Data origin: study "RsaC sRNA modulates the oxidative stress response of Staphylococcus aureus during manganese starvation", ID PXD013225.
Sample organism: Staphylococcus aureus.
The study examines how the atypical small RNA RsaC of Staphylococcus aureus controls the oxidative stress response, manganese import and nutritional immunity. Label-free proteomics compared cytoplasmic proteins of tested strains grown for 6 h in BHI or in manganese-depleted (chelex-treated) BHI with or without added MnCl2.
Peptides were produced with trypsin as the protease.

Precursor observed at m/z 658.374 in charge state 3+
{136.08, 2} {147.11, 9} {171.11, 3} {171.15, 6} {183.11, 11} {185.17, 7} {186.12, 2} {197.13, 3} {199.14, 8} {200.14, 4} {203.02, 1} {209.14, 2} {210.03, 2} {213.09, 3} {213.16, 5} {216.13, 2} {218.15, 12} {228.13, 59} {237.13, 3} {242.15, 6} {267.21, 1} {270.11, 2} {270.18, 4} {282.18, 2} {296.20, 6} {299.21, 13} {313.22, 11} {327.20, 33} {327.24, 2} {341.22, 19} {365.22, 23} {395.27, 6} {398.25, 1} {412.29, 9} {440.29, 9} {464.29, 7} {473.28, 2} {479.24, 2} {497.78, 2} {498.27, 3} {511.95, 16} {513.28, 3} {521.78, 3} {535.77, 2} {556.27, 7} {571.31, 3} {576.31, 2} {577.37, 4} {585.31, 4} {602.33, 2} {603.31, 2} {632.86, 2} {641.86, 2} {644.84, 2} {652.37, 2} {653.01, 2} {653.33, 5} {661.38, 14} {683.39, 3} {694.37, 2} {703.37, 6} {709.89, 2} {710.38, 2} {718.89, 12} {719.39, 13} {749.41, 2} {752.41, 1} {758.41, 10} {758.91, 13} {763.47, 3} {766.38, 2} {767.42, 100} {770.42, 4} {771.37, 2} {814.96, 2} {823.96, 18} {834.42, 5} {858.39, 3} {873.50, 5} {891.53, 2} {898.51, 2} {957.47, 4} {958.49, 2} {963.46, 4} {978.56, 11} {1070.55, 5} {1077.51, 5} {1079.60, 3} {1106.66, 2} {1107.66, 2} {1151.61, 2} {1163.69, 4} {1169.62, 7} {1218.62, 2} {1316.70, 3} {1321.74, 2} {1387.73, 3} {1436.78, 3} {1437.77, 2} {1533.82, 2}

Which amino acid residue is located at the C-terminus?
K, that is, lysine.

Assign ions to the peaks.
y1+ 147.11; int. AV 171.11; int. VV-CO 171.15; y3++ 183.11; int. VL-CO 185.17; int. GK 186.12; int. VV 199.14; a3+ 200.14; int. PN[Deamidated] 213.09; int. VL 213.16; int. KS 216.13; y2+ 218.15; b3+ 228.13; int. PN[Deamidated]G 270.11; int. AVV 270.18; a4+ 299.21; b4+ 327.20; y3+ 365.22; a5+ 412.29; b5+ 440.29; y4+ 464.29; int. PN[Deamidated]GTGK 556.27; y5+ 577.37; y12++ 632.86; b7+ 652.37; y13++ 661.38; y14-H2O++ 709.89; y14-NH3++ 710.38; y14++ 718.89; y14++ isotope 719.39; y15-H2O++ 758.41; y15-H2O++ isotope 758.91; y7+ 763.47; y15++ 767.42; y16-H2O++ 814.96; y16++ 823.96; y17++ 873.50; y8+ 891.53; y9+ 978.56; y10+ 1106.66; y10+ isotope 1107.66; y11+ 1163.69; y13+ 1321.74; y14+ 1436.78; y15+ 1533.82

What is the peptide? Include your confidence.
1) GAVVLPN[Deamidated]GTGKSQSVLVFAK (confidence 99%)